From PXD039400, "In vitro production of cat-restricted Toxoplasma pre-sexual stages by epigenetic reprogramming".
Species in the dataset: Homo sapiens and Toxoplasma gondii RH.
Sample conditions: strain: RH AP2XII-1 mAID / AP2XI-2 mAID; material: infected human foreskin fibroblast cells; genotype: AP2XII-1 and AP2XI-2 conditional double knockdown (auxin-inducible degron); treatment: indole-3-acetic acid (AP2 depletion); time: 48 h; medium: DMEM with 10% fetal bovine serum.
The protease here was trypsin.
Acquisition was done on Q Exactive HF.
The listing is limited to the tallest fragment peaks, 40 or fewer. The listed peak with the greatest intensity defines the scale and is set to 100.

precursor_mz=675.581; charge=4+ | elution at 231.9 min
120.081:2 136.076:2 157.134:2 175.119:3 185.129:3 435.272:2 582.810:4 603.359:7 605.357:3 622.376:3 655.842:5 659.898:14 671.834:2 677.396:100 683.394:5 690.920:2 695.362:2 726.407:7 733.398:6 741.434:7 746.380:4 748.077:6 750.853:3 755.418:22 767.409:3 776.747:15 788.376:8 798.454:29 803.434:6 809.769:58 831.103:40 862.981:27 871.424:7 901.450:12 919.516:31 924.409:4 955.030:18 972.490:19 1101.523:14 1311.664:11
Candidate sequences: {"ALLAGVESDM[+15.9949]AANEPLEAIEEFHAR": 0.90}
Formula: C116H183N31O41S
Monoisotopic mass: 2698.2908 Da
Matched intensity: 14%
Bond coverage: 7 of 24
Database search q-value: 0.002
Order not shown by the fragments: A1-L2, L3-E14, P15-L16, E20-A24
Assigned peaks: 175.119 y_1 | 788.376 y_6 | 901.450 y_7 | 972.490 y_8 | 1101.523 y_9 | 1311.664 y_11 | 185.129 b_2 | 157.134 a_2 | 120.081 imm. F